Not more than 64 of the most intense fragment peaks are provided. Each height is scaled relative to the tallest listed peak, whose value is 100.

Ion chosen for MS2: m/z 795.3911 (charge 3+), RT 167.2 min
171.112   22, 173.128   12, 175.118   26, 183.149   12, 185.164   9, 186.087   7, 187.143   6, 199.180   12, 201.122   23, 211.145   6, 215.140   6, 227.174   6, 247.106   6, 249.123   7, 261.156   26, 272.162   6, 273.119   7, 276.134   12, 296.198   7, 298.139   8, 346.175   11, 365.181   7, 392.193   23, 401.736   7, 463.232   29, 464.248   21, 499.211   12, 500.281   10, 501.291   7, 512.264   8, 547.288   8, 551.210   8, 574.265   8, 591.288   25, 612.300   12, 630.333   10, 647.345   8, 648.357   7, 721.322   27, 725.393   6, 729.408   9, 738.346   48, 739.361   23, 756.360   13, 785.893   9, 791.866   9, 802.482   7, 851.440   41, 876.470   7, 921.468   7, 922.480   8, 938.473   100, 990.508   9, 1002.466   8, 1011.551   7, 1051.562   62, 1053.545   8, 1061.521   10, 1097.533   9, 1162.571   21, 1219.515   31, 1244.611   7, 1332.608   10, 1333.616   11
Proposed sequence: AVTGYNDPETGNIISLFQAMNK at M+1
Probability correct: 0.90
Mods: none | Calculated monoisotopic mass: 2382.1526 Da | Intensity explained: 59% | Protein: Desmoplakin (DSP, P15924) | Taxon: Homo sapiens | Measured neutral mass: 2383.151 Da (M+1 peak) | Order not fixed by the main ion series: A1-V2, G4-D7, P8-N12, N21-K22
Peaks accounted for:
- y8, 938.473
- y9, 1051.562
- y6, 738.346
- y7, 851.440
- b12, 1219.515
- y4, 463.232
- b7, 721.322
- y2, 261.156
- y5, 591.288
- y3, 392.193
- int VT, 201.122
- b2, 171.112
- int FQ, 276.134
- int VT-CO, 173.128
- int II-CO, 199.180
- int PETGNI, 612.300
- int PETGN, 499.211
- b13 isotope, 1333.616
- b13, 1332.608
- y5-NH3, 574.265
- int TGN, 273.119
- b3, 272.162
- int II, 227.174

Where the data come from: The analysed material came from Homo sapiens. Recorded for this sample: material: colon mucosal biopsy (sigmoid colon); clinical group: healthy; treatment: snap frozen; time: 0 min before stabilization; method: label-free nanoLC-MS/MS, Q Exactive Plus, positive HCD. Digestion: trypsin. Fragmented by HCD.